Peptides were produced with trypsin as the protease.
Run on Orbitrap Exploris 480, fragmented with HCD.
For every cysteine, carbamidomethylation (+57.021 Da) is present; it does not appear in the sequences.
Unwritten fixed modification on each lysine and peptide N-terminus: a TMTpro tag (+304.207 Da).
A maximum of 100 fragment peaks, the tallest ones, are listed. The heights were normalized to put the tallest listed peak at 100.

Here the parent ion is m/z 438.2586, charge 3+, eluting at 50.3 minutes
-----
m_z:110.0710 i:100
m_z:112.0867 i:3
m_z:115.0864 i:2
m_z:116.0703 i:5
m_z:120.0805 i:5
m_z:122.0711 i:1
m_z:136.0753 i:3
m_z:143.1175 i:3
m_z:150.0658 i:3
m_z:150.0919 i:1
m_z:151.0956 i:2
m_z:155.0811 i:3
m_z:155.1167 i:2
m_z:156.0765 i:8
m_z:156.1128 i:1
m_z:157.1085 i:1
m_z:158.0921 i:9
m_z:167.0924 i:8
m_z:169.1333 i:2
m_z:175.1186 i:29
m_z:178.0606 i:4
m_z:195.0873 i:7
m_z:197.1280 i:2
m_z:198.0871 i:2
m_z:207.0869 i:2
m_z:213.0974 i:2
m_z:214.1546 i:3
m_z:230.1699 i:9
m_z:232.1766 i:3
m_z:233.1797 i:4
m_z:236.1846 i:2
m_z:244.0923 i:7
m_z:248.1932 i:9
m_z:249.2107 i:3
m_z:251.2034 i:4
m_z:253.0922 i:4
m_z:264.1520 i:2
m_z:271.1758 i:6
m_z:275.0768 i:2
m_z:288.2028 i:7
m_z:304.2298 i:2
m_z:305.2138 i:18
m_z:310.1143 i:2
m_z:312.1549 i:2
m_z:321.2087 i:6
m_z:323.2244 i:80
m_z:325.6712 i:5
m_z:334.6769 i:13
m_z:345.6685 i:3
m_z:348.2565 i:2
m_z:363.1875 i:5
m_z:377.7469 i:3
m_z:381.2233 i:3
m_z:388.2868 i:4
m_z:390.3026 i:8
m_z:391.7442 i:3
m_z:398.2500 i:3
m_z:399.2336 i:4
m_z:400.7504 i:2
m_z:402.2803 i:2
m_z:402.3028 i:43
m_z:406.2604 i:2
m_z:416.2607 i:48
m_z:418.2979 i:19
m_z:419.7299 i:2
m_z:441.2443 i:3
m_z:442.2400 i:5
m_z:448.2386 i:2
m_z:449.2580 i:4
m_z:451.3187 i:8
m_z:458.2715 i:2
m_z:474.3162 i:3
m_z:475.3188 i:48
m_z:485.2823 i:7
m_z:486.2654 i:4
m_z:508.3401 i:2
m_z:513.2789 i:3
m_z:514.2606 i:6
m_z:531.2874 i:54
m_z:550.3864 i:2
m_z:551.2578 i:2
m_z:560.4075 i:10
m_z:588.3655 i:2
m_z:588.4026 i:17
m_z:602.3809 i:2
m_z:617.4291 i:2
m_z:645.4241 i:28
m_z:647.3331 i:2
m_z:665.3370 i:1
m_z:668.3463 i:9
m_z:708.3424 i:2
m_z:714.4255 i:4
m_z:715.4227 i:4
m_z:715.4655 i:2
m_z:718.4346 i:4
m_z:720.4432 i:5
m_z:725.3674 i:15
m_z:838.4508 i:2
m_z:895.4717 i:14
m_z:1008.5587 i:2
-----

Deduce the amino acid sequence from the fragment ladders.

For the precursor at m/z 438.2586 in charge state 3+, the neutral mass is 1311.754 Da.

y series, reading in from the C-terminus, initial value water plus a proton (19.018):
y1 175.1186: +156.1008 = R
y2 288.2028: +113.0842 = L/I
y3 416.2607: +128.0579 = Q
y4 531.2874: +115.0267 = maybe D
y5 668.3463: +137.0589 = H
y6 725.3674: +57.0211 = G
y7 838.4508: +113.0834 = L/I
y8 895.4717: +57.0209 = G
From the final y ion to the full peptide (MH+): 417.29 = L/I with the terminal +304.21

b-ion series, N-terminus onward, starting at 1.007 (a proton):
b1 418.2979: +417.2906 = L/I with the terminal +304.21
b2 475.3188: +57.0209 = G
b3 588.4026: +113.0838 = L/I
b4 645.4241: +57.0215 = G

So far the sequence reads LGLGH[115.0267 Da]QLR, with masses in place of the unread parts. L stands for leucine or isoleucine, which have the same mass.

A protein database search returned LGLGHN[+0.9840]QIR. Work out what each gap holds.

N[+0.9840] weighs 115.027, for the gap of 115.0267.
The peptide's calculated mass is 1311.758 Da.

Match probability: 0.99
Annotated peaks:
110.0710	H immonium
112.0867	R-NH3 immonium
157.1085	y1-H2O
158.0921	y1-NH3
167.0924	internal-GH-CO
175.1186	y1
195.0873	internal-GH
244.0923	internal-N[+0.9840]Q
253.0922	internal-HN[+0.9840]
271.1758	y2-NH3
288.2028	y2
305.2138	tag ion
310.1143	internal-GHN[+0.9840]
334.6769	y5 2+
363.1875	y6 2+
390.3026	a1
391.7442	b5 2+
398.2500	y3-H2O
399.2336	y3-NH3
416.2607	y3
418.2979	b1
419.7299	y7 2+
448.2386	y8 2+
449.2580	b6 2+
475.3188	b2
513.2789	y4-H2O
514.2606	y4-NH3
531.2874	y4
560.4075	a3
588.4026	b3
617.4291	a4
645.4241	b4
668.3463	y5
708.3424	y6-NH3
725.3674	y6
838.4508	y7
895.4717	y8